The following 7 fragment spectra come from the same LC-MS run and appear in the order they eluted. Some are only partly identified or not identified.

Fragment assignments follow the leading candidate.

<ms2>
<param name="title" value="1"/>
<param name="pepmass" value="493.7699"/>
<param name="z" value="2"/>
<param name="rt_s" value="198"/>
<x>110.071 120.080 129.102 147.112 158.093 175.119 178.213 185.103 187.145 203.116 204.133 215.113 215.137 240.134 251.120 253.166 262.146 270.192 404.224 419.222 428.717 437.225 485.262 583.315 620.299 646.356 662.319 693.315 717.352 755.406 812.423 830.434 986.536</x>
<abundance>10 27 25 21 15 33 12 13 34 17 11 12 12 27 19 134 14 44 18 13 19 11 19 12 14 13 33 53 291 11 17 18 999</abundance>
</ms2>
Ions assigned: no ion series assigned
Rank 1: unknown

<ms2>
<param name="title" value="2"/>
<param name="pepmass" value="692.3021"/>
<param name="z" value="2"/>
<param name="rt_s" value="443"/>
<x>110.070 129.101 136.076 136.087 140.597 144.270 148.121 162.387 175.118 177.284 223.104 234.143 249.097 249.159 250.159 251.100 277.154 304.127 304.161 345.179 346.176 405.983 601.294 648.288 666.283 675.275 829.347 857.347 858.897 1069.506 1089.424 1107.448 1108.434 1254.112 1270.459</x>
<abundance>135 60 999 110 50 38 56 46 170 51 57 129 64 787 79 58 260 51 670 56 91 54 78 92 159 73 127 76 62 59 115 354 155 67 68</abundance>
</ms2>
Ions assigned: no ion series assigned
Rank 1: no reliable match

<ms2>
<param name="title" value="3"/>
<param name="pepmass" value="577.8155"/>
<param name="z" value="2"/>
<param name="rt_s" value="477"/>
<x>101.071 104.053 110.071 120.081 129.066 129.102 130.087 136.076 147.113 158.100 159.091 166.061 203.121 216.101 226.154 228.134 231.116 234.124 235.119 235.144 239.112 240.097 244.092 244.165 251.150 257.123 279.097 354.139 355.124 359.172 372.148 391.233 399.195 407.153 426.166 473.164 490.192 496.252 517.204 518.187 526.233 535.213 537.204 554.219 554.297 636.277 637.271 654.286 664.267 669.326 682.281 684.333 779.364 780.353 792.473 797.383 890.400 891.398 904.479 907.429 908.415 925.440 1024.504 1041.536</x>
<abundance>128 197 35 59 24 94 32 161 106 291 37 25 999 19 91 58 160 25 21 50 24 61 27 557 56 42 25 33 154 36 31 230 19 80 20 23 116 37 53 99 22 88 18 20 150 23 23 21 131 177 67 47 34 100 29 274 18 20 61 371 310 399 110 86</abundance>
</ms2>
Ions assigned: no ion series assigned
Rank 1: no confident match

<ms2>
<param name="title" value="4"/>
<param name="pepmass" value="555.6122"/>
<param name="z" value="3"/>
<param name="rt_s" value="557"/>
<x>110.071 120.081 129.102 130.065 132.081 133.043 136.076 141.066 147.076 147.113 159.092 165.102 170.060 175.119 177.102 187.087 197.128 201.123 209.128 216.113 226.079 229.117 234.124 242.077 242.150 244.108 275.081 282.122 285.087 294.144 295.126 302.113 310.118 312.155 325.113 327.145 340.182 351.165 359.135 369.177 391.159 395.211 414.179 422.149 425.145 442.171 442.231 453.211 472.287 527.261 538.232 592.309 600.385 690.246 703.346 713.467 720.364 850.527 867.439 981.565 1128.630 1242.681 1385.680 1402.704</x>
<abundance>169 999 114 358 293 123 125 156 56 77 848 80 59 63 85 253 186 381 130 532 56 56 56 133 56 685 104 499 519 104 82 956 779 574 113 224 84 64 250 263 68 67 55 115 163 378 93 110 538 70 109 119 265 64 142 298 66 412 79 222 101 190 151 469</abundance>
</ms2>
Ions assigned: no ion series assigned
Rank 1: no reliable match

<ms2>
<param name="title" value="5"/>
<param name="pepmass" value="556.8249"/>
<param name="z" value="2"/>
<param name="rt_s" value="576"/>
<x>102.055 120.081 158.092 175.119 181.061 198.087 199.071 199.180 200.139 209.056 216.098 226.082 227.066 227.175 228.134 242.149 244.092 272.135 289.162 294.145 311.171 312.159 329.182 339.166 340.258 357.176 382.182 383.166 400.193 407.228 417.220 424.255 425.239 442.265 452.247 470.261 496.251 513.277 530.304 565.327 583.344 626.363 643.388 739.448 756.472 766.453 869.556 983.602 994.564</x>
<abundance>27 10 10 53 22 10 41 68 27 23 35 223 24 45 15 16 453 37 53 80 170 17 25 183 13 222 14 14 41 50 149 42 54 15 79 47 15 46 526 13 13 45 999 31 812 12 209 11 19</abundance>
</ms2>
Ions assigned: 530.30 y4 | 643.39 y5 +I | 756.47 y6 +L | 228.13 b2 +IN | 357.18 b3 +E | 470.26 b4 +L | 583.34 b5 +I | 739.45 b6 +R | 513.28 y4-NH3 | 626.36 y5-NH3 | 339.17 b3-H2O | 452.25 b4-H2O | 200.14 a2 | 329.18 a3 | 442.27 a4 | 199.18 internal LI-CO | 216.10 internal NE-CO | 226.08 internal NE-H2O | 227.18 internal LI | 242.15 internal QL | 244.09 internal NE | 102.06 E immonium
Rank 1: INELIRQLN, favoured, 80%; or ENIQNILLR, outside chance, 10%

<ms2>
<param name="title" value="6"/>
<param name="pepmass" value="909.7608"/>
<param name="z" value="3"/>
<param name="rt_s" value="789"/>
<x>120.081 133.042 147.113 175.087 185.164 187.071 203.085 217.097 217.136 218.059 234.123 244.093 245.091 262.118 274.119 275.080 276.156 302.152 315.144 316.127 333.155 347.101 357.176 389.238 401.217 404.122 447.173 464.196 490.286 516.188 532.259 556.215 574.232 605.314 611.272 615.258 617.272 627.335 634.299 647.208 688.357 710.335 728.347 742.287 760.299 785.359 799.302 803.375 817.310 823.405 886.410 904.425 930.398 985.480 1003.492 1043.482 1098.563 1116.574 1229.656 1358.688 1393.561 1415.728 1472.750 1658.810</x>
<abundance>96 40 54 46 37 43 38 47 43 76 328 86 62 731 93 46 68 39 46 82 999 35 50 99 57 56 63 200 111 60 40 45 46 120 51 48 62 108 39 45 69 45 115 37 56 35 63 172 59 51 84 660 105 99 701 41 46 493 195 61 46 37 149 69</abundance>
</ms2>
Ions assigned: no ion series assigned
Rank 1: unidentified

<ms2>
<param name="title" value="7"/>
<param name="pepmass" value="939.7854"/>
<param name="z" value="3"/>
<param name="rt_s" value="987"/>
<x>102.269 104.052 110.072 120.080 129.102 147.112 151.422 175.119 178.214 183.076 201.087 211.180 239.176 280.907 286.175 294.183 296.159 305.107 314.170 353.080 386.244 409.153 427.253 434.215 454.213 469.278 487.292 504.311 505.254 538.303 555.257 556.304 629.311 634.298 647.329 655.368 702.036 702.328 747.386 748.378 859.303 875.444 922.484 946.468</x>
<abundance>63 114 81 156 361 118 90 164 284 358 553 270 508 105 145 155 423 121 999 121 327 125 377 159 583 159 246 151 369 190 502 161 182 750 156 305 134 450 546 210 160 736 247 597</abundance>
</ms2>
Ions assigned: no ion series assigned
Rank 1: no confident match

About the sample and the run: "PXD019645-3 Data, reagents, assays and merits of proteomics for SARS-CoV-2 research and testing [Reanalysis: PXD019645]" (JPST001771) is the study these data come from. Cell lysates digested, peptides fractionated into many fractions (possibly stable isotope labelled), analysed by LC-MS/MS on an Orbitrap Fusion Lumos; reanalysed with MaxQuant. Experimental condition: material: cells. Proteolysis: trypsin. Instrument used: Orbitrap Fusion Lumos.